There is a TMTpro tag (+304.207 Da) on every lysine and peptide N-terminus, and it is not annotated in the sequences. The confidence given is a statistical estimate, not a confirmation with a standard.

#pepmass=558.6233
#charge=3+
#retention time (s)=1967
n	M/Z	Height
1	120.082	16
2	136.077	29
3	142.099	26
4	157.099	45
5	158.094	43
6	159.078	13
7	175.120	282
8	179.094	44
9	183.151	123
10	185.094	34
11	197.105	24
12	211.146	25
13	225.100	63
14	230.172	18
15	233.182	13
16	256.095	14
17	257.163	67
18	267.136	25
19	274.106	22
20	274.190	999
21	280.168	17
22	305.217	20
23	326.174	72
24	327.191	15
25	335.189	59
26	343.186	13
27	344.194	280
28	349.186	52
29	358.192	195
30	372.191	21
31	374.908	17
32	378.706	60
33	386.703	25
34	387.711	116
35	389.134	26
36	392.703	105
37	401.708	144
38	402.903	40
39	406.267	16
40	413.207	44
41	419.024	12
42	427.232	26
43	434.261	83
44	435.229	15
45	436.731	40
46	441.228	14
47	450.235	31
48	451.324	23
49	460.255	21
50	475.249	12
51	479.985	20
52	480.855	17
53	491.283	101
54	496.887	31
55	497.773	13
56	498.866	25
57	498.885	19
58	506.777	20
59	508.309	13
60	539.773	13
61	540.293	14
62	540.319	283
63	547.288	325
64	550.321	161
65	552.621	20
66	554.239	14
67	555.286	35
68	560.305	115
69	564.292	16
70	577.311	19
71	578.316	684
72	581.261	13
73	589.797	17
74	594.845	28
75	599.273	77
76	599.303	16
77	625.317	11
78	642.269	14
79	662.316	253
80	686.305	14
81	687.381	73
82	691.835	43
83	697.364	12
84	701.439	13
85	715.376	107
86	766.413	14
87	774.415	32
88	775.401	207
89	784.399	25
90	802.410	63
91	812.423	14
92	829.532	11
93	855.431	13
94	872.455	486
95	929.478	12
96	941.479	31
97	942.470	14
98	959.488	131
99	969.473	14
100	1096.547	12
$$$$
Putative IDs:
1. EGSHSPLDSADVR, 0.99
Mods: only the fixed ones | Calculated mass: 1672.8341 Da | Precursor error: +8.3 ppm | Intensity explained: 78% | Backbone bonds with an ion: 11 of 12 | Protein match: G-protein-signaling modulator 1 (Gpsm1, Q6IR34) | Neutral mass: 1672.848 Da
Fragment matches: 175.120 [y1], 274.190 [y2], 460.255 [y4], 547.288 [y5], 662.316 [y6], 775.401 [y7], 872.455 [y8], 436.731 [y8(2+)], 959.488 [y9], 1096.547 [y10], 434.261 [b1], 491.283 [b2], 578.316 [b3], 715.376 [b4], 358.192 [b4(2+)], 802.410 [b5], 401.708 [b5(2+)], 450.235 [b6(2+)], 506.777 [b7(2+)], 564.292 [b8(2+)], 158.094 [y1-NH3], 257.163 [y2-NH3], 372.191 [y3-NH3], 855.431 [y8-NH3], 941.479 [y9-H2O], 539.773 [y10-H2O(2+)], 560.305 [b3-H2O], 697.364 [b4-H2O], 349.186 [b4-H2O(2+)], 784.399 [b5-H2O], 392.703 [b5-H2O(2+)], 441.228 [b6-H2O(2+)], 497.773 [b7-H2O(2+)], 555.286 [b8-H2O(2+)], 691.835 [b11-H2O(2+)], 406.267 [a1], 550.321 [a3], 687.381 [a4], 774.415 [a5], 552.621 [precursor-H2O(3+)], 157.099 [int SP-CO], 159.078 [int SA], 183.151 [int PL-CO], 185.094 [int SP], 197.105 [int SH-CO], 211.146 [int PL], 225.100 [int SH], 256.095 [int DSA-H2O], 274.106 [int DSA], 326.174 [int PLD], 389.134 [int DSAD], 413.207 [int SPLD], 599.273 [int PLDSAD], 305.217 [cleaved tag]

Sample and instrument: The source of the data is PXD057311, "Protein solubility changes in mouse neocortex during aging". The analysed material came from Mus musculus. Recorded for this sample: run type: fraction series; material: neocortex; fraction: basic pH fraction 30. Enzymatic digestion was performed using trypsin. The spectra come from Orbitrap Exploris 480, and fragmentation was by HCD.